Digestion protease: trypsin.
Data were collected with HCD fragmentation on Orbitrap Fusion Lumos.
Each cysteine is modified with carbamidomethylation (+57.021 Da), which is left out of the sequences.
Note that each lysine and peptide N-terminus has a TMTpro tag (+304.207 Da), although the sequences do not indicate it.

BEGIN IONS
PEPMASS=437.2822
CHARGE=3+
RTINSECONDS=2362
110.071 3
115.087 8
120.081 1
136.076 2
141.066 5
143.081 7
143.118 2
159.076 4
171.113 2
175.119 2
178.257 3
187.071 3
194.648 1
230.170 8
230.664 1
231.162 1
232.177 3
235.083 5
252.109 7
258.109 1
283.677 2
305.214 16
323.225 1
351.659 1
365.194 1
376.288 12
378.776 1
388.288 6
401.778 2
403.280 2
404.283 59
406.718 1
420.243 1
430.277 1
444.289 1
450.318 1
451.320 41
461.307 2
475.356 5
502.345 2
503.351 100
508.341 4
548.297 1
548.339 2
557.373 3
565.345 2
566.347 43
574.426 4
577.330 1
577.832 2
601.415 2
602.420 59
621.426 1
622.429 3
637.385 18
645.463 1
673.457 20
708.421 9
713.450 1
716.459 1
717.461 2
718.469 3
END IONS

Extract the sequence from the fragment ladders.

The neutral mass calculated from the precursor m/z 437.2822 and charge 3+ is 1308.825 Da.

The y ladder begins at 19.018 (water plus a proton) and is read from the C-terminus:
y1 451.320: +432.302 = K(+304.21)
y2 566.347: +115.027 = D
y3 637.385: +71.038 = A
y4 708.421: +71.036 = A
Delta (MH+ - last y): 601.41 = a stretch that the mass alone does not identify

Take a proton (1.007) as the start and read the b series from the N-terminus:
b1 404.283: +403.276 = V with the terminal +304.21
b2 503.351: +99.068 = V
b3 602.420: +99.069 = V
b4 673.457: +71.037 = A
Remaining mass between the last b ion and MH+ - H2O: 618.36 = a gap, perhaps K(+304.21) + W

The spectrum is assigned to VVVAADK, calculated mass 1308.826 Da.

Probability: 99%
Matched peaks: 115.087 -> int(AA-CO), 143.081 -> int(AA), 143.118 -> int(VA-CO), 159.076 -> int(AD-CO), 171.113 -> int(VA), 187.071 -> int(AD), 258.109 -> int(AAD), 283.677 -> y2++, 305.214 -> intact tag, 376.288 -> a1+, 404.283 -> b1+, 451.320 -> y1+, 475.356 -> a2+, 503.351 -> b2+, 548.339 -> y2-H2O+, 566.347 -> y2+, 574.426 -> a3+, 602.420 -> b3+, 637.385 -> y3+, 645.463 -> a4+, 673.457 -> b4+, 708.421 -> y4+